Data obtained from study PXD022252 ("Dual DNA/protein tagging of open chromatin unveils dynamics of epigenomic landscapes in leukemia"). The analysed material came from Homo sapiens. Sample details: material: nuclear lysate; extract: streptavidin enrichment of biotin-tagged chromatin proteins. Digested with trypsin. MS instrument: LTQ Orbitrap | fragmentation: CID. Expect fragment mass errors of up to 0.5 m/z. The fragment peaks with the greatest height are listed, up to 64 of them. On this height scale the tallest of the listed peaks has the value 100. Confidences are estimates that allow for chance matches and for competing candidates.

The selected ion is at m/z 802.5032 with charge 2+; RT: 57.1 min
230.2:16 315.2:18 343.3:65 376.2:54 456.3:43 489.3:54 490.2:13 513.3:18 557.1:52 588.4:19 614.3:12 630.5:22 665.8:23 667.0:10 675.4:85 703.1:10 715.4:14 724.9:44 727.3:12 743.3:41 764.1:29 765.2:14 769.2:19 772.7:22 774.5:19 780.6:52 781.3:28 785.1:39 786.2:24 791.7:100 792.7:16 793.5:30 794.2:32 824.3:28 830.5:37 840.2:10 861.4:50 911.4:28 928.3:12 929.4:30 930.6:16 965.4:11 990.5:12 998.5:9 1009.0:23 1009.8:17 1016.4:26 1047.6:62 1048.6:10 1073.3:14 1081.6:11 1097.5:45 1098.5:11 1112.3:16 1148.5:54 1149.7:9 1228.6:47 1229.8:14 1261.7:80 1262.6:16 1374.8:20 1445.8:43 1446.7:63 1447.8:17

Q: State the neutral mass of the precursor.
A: Subtract 1.00728 from the m/z and multiply the result by 2: 1602.992 Da.

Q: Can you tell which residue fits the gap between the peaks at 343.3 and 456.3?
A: The gap amounts to 113.0; the matching residue is leucine or isoleucine (L/I) at residue mass 113.1.

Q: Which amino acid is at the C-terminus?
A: Lysine (K).

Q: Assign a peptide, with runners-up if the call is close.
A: [+229.1629]-ILTGESVSVIK[+229.1629], probability 0.99

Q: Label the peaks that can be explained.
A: 315.2 (a1); 343.3 (b1); 376.2 (y1); 456.3 (b2); 489.3 (y2); 490.2 (y2 isotope); 557.1 (b3); 588.4 (y3); 614.3 (b4); 675.4 (y4); 715.4 (a5); 743.3 (b5); 774.5 (y5); 793.5 (precursor-H2O++); 830.5 (b6); 861.4 (y6); 911.4 (b7-H2O); 929.4 (b7); 930.6 (b7 isotope); 990.5 (y7); 998.5 (b8-H2O); 1016.4 (b8); 1047.6 (y8); 1048.6 (y8 isotope); 1097.5 (b9-H2O); 1098.5 (b9-H2O isotope); 1148.5 (y9); 1228.6 (b10); 1261.7 (y10); 1262.6 (y10 isotope)

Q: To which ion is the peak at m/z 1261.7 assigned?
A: You are looking at y10 at m/z 1261.7, which corresponds to the last 10 residues (LTGESVSVIK), charge 1+.